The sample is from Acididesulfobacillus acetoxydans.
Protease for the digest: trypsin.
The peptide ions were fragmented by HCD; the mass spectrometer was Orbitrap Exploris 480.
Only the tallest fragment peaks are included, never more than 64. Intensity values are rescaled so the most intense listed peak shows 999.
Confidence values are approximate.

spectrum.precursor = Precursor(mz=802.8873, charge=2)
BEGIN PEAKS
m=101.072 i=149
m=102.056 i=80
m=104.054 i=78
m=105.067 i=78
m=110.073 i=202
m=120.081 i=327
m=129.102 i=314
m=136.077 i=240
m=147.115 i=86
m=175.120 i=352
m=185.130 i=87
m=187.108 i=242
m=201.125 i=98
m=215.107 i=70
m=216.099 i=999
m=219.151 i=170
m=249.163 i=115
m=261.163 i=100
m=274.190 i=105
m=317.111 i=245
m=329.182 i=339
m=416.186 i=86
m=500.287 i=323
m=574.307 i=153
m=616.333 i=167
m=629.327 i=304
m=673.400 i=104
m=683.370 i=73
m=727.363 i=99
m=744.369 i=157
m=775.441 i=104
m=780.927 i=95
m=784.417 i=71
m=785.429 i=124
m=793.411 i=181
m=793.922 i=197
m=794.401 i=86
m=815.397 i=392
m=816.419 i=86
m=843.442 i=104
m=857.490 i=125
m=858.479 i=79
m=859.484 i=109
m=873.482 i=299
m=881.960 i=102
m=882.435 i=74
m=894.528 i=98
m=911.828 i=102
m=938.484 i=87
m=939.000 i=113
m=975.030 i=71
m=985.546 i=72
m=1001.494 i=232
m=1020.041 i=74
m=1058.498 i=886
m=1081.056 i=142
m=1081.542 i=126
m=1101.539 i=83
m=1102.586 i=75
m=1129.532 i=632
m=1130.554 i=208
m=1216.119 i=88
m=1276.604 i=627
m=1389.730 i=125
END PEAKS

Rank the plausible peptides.
SQIFAGWADEPEVR (highly likely, 90%)

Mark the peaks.
b(2) 216.099, y(9) 1058.498, y(10) 1129.532, y(11) 1276.604, y(7) 815.397, y(1) 175.120, b(3) 329.182, Imm-F 120.081, y(4) 500.287, y(5) 629.327, Imm-Q 101.072, y(2) 274.190, internal-IF 261.163, Imm-E 102.056

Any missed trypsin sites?
None.